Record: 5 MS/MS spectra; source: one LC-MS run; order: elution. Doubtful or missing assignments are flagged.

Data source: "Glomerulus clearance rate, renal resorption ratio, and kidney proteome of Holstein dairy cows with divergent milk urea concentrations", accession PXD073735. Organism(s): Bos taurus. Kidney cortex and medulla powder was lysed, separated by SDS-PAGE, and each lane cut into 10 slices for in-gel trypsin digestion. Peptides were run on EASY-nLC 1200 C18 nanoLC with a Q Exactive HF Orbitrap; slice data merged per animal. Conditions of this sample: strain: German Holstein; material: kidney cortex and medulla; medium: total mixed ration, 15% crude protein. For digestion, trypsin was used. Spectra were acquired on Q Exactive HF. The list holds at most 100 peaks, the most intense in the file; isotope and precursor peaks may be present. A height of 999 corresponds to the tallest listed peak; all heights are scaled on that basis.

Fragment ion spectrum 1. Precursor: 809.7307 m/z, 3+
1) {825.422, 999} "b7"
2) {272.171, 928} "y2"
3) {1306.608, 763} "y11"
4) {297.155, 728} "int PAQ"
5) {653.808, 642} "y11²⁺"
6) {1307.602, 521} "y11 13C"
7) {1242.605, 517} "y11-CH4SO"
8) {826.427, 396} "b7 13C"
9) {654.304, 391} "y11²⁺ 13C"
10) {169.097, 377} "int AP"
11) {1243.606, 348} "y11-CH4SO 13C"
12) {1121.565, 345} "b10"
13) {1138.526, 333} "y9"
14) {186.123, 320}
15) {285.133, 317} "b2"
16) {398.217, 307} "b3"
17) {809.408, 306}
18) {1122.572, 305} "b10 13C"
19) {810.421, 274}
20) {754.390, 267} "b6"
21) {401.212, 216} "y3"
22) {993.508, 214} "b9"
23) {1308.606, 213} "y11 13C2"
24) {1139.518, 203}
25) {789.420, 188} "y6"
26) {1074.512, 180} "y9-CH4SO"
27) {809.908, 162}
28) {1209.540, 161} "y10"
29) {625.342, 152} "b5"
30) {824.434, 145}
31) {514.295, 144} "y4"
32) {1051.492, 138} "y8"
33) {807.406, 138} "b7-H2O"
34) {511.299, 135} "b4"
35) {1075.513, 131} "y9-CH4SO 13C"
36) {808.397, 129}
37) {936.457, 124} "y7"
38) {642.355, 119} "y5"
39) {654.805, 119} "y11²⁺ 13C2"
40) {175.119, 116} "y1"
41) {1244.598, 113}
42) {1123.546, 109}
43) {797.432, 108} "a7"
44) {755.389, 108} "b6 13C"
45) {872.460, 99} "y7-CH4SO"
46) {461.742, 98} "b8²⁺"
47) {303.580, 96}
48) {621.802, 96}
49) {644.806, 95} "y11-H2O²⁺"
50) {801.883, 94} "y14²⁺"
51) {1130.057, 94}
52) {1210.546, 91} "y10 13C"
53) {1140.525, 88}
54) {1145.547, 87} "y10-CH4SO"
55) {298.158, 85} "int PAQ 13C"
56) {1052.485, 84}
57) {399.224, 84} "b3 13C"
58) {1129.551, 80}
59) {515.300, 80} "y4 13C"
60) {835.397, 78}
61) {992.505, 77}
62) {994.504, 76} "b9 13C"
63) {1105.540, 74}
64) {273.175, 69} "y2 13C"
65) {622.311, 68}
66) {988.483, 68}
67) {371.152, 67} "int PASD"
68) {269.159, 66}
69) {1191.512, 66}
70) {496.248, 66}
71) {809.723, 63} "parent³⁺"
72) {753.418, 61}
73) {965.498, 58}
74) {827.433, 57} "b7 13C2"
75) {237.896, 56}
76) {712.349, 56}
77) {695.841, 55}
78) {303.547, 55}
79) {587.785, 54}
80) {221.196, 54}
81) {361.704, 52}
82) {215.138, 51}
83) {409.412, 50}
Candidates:
1) FHILNQ(+0.98)APAQPASDM(+15.99)FQLEPR	0.90
2) FHILN(+0.98)QAPAQPASDM(+15.99)FQLEPR	0.05
Localization is not certain.
Bond coverage: 19 of 20; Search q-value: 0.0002; Source protein: Cadherin-16 (CDH16, Q5E9G7); Protein's organism: Bos taurus; Stretches of unproven order: F1-H2

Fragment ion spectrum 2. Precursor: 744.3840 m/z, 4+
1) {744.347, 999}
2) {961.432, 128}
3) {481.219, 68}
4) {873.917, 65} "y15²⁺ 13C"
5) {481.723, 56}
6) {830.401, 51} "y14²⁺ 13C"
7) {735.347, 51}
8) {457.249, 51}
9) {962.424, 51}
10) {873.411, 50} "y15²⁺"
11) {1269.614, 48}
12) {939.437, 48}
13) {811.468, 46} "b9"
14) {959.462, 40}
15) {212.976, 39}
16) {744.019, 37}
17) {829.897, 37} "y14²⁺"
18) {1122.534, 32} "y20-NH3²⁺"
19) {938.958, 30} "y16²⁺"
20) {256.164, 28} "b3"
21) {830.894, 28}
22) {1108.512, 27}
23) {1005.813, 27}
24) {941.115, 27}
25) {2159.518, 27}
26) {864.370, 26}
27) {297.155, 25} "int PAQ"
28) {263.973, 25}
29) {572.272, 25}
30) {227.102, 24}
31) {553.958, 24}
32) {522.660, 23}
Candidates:
1) IAALQSAGVVVSMSPAQLGTTM(+15.99)YKEFEK via the M+2 peak	0.40
2) IAALQSAGVVVSMSPAQ(+0.98)LGTTM(+15.99)YKEFEK via the M+1 peak	0.20
Deamidation and a 13C precursor both add about 1 Da.

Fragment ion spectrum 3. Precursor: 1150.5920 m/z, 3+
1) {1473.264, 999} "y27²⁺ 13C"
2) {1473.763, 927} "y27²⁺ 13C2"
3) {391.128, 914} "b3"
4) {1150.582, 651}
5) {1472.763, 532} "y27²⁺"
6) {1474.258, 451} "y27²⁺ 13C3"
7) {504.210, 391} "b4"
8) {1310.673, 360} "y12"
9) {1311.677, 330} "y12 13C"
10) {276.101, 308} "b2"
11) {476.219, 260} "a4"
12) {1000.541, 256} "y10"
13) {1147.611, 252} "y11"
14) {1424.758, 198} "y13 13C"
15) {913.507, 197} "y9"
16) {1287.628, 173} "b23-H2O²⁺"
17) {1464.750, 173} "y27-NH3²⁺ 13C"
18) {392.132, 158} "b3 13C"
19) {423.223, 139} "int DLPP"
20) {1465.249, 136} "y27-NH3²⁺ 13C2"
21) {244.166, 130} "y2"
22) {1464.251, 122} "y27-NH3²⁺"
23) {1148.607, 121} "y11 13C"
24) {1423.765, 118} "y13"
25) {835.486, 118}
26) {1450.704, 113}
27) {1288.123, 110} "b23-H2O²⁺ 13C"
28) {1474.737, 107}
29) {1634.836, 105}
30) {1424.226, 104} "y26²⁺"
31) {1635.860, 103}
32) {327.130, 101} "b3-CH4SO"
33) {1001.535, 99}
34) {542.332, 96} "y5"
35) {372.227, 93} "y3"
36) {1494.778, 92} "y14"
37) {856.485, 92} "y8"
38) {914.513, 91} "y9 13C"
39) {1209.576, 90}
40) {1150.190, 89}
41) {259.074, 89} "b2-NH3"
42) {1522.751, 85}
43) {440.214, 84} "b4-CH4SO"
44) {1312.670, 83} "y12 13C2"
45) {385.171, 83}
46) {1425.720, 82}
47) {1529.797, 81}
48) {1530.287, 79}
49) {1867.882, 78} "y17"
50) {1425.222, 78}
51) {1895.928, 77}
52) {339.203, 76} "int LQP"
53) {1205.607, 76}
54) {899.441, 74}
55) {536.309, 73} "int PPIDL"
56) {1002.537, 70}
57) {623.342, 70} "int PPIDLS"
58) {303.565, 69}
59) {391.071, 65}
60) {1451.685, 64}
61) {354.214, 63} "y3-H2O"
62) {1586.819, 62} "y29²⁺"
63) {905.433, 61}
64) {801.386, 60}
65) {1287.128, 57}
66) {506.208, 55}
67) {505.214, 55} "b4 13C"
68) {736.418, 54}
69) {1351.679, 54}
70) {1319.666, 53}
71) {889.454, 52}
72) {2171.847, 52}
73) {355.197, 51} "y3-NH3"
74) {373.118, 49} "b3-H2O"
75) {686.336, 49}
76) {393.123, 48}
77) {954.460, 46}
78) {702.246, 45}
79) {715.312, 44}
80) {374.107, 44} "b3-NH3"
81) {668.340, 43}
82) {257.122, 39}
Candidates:
1) M(+15.99)QDLPPIDLSLVNKDEEAIYFSGNSLGLQPK via the M+2 peak	0.95
Bond coverage: 15 of 30; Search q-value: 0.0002; Source protein: Kynureninase (KYNU, A0A3Q1MGN6); Protein's organism: Bos taurus; Stretches of unproven order: M1-Q2, P6-K14, D15-E17, N24-L26, G27-L28, P30-K31

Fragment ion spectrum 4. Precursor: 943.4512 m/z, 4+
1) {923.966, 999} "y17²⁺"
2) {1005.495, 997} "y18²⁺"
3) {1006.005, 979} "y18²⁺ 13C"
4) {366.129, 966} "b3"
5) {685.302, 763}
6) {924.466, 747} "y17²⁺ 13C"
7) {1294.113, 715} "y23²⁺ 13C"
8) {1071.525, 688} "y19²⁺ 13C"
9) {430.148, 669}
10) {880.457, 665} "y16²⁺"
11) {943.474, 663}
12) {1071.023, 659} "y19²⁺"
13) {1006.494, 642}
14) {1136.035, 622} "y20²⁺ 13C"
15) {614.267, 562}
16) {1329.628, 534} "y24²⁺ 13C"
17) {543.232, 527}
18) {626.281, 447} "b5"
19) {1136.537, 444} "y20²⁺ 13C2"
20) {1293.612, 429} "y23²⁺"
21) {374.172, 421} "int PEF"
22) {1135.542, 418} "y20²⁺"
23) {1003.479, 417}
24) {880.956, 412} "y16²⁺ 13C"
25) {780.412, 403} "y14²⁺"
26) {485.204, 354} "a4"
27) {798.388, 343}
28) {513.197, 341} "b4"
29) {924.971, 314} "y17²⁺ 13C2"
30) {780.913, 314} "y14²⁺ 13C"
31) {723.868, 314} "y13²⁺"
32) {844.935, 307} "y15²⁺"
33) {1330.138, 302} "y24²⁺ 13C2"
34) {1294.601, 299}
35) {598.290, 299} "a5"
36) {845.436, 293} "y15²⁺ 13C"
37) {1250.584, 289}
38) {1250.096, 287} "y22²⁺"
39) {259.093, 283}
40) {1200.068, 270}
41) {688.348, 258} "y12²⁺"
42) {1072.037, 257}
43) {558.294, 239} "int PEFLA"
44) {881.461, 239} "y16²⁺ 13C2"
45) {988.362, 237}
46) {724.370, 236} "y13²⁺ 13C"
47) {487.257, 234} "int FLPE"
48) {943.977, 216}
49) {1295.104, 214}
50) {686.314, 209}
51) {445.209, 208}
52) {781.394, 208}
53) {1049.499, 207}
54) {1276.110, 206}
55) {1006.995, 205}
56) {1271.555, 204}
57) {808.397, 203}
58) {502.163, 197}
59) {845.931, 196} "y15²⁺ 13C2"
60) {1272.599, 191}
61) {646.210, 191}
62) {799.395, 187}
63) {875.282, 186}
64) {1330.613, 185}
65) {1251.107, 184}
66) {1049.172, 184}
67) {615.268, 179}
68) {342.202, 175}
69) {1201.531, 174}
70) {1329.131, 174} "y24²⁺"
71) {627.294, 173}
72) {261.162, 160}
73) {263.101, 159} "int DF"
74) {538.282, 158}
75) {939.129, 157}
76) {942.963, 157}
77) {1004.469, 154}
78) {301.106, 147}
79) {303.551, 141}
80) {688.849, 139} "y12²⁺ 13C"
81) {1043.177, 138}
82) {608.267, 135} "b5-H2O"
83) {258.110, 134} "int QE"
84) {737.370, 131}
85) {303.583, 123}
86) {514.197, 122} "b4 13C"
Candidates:
1) SYDFLPEFLASTQEMYSAELASVDFLRAPEDAR via the M+2 peak	0.90
Bond coverage: 15 of 32; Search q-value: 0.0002; Source protein: Leukocyte elastase inhibitor (SERPINB1, Q1JPB0); Protein's organism: Bos taurus; Stretches of unproven order: S1-D3, P6-L9, T12-Q13, S22-R33

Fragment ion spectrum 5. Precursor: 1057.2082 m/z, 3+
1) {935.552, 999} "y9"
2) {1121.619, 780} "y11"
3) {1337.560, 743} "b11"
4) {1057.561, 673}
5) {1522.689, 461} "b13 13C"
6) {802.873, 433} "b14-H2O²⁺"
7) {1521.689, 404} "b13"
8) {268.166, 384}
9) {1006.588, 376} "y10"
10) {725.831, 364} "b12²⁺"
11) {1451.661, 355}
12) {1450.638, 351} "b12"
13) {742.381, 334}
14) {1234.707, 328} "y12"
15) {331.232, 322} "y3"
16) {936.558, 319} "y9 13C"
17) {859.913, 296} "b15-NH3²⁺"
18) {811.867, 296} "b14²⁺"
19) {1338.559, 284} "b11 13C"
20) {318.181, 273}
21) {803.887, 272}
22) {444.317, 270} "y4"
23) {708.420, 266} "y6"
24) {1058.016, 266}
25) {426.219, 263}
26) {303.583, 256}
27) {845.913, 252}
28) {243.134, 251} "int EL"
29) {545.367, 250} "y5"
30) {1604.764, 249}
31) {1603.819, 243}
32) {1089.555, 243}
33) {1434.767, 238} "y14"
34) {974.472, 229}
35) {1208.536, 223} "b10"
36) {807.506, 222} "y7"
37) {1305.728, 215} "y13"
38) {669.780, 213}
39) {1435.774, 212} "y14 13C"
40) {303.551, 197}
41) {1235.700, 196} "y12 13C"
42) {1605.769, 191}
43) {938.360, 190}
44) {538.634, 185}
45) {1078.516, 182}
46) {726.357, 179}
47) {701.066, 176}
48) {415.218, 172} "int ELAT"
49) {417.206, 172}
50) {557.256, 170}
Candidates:
1) LAELM(+15.99)EQ(-17.03)HQEELATIEALDAGAVYTLALK	0.30
2) LAELM(+15.99)EQHQ(-17.03)EELATIEALDAGAVYTLALK	0.30
Localization is not certain.